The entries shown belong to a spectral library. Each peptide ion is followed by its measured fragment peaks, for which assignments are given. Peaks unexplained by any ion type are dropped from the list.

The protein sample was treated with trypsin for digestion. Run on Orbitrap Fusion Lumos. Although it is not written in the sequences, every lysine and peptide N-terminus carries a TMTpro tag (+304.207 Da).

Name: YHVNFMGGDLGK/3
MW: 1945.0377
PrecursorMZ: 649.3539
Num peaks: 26
110.071 139 immonium H
234.123 46 internal NF-CO
262.118 31 internal NF
303.172 439 b2++
305.214 46 cleaved tag
352.706 216 b3++
409.728 999 b4++
440.283 55 a1
451.320 111 y1
468.278 324 b1
483.262 325 b5++
508.342 391 y2
577.291 30 b7++
577.343 79 a2
605.337 458 b2
621.426 170 y3
663.317 88 b9++
676.410 35 a3
704.406 105 b3
736.453 61 y4
793.474 88 y5
818.447 75 b4
850.495 309 y6
965.514 29 b5
981.534 84 y7
1128.602 31 y8
Probability correct: 0.99

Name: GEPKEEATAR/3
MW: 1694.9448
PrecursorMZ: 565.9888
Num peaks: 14
175.119 551 y1
347.204 127 y3
362.238 129 b1
418.241 530 y4
463.284 162 a2
491.278 749 b2
510.821 328 b4++
547.283 372 y5
575.341 606 b5++
603.344 999 y8++
639.863 624 b6++
675.382 392 b7++
676.324 117 y6
1205.683 159 y8
Probability correct: 0.99

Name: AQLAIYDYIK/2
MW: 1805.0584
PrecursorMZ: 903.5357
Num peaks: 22
305.214 227 cleaved tag
348.257 111 a1
376.250 464 b1
451.319 968 y1
476.316 93 a2
504.310 496 b2
564.403 316 y2
589.399 180 a3
617.393 587 b3
688.430 999 b4
727.466 631 y3
773.523 90 a5
801.513 640 b5
842.492 294 y4
964.577 169 b6
1005.555 432 y5
1079.604 608 b7
1118.637 202 y6
1189.671 208 y7
1242.665 231 b8
1302.765 81 y8
1355.761 185 b9
Probability correct: 0.99

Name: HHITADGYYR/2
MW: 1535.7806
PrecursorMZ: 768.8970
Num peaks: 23
136.076 37 immonium Y
175.119 111 y1
305.214 71 cleaved tag
321.156 94 y2-NH3
338.182 34 y2
414.278 178 a1
442.273 319 b1
490.268 45 b6++
518.778 54 b7++
551.339 96 a2
558.267 999 y4
579.332 207 b2
600.309 39 b8++
656.267 29 y5-NH3
664.421 40 a3
692.413 99 b3
744.329 37 y6
759.891 69 parent-H2O++
845.377 209 y7
958.463 179 y8
979.526 157 b6
1078.496 44 y9-NH3
1095.520 420 y9
Probability correct: 0.99